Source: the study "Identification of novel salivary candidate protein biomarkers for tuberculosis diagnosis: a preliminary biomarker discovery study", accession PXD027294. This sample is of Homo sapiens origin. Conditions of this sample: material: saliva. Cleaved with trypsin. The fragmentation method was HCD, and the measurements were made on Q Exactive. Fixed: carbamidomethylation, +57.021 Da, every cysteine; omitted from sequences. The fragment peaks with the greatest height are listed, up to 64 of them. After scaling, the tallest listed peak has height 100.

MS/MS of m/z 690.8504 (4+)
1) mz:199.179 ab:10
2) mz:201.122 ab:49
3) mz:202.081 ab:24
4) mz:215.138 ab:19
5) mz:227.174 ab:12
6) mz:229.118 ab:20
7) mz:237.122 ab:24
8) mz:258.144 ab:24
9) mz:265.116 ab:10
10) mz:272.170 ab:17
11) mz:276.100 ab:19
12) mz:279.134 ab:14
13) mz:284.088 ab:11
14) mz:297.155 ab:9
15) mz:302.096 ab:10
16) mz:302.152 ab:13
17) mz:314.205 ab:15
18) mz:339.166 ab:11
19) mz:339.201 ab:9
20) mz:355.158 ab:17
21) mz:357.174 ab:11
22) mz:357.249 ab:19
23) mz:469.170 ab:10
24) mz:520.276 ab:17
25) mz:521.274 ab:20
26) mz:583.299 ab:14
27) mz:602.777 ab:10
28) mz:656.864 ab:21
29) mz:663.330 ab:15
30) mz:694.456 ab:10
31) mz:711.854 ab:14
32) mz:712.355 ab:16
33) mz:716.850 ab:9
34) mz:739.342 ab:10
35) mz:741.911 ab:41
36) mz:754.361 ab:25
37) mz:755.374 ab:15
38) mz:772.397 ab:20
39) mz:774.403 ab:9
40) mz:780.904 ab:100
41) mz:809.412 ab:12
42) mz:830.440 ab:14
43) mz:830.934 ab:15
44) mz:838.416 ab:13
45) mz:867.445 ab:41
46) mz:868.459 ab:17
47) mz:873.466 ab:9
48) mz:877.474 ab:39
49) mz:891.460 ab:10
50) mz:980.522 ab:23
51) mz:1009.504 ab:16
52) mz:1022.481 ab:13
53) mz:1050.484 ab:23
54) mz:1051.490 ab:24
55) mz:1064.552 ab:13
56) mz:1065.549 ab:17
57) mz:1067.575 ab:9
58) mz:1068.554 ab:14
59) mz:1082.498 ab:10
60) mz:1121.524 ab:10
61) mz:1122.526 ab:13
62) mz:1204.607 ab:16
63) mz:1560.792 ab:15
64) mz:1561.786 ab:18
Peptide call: SLLSNVEGDN(deam)AVPMQHNNRPTQPLK
Certainty: very low
Runners-up: SLLSNVEGDNAVPMQHNNRPTQPLK at M+1 (very low); SLLSN(deam)VEGDNAVPMQHNNRPTQPLK (very low)
Neutral mass: 2759.372 Da
Fragment annotation, assuming the first:
  357.249 y3 +PLK
  1067.575 y9
  1560.792 y13
  780.904 y13++
  830.440 y14++ +V
  1009.504 y18++
  201.122 b2 +SL
  314.205 b3 +L
  772.397 y13-NH3++
  284.088 internal EGD-H2O
  302.096 internal EGD
  339.201 internal QPL
  830.934 y14++ iso1
  1561.786 y13 iso1